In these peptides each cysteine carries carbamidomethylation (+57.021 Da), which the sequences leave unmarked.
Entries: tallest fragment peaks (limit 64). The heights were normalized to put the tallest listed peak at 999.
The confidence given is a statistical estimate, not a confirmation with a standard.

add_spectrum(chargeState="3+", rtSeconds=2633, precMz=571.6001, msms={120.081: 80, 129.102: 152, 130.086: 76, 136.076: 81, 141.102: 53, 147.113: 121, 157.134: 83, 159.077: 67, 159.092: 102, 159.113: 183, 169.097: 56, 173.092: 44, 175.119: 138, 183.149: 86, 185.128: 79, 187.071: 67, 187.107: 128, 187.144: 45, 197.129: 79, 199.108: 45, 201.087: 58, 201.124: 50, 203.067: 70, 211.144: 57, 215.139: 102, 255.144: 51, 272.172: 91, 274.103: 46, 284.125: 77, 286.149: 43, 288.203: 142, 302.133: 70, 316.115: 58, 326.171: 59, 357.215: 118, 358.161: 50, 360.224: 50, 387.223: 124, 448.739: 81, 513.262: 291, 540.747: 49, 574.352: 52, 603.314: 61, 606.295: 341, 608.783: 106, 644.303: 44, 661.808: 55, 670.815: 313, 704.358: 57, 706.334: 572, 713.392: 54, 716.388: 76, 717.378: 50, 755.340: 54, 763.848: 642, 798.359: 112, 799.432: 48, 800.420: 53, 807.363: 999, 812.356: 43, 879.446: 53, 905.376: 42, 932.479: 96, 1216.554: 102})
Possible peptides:
- VSDAEADEYFASRPR - very strong
PTMs: none
Elemental formula: C73H109N21O27
Calculated monoisotopic mass: 1711.7802 Da
Precursor mass error: -1.0 ppm
Explained intensity: 66%
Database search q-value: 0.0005
Protein match: Pyridoxine/pyridoxamine 5'-phosphate oxidase (pdxH, A0ABX6EL28)
Observed mass: 1711.778 Da
Residues whose order the peaks leave open: A6-D7, Y9-R13
Peak identities:
807.363 → y14++
763.848 → y13++
706.334 → y12++
606.295 → y10++
670.815 → y11++
513.262 → y8++
159.113 → a2+
175.119 → y1+
187.107 → b2+
798.359 → y14-H2O++
272.172 → y2+
136.076 → Imm-Y
448.739 → y7++
120.081 → Imm-F
284.125 → b3-H2O+
716.388 → y6-NH3+
302.133 → b3+
203.067 → internal-SD
159.077 → internal-AS
187.071 → internal-DA
201.087 → internal-AE
316.115 → internal-DAE
169.097 → b2-H2O+
661.808 → y11-H2O++
755.340 → y13-NH3++
879.446 → y7-NH3+
255.144 → y2-NH3+
274.103 → internal-SDA
173.092 → internal-AE-CO

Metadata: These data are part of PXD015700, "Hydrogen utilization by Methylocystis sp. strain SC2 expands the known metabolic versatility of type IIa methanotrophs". The specimen is from Methylocystis hydrogenophila. Conditions of this sample: strain: SC2; material: cells. Proteolysis: trypsin. The experiment used Q Exactive as its mass spectrometer.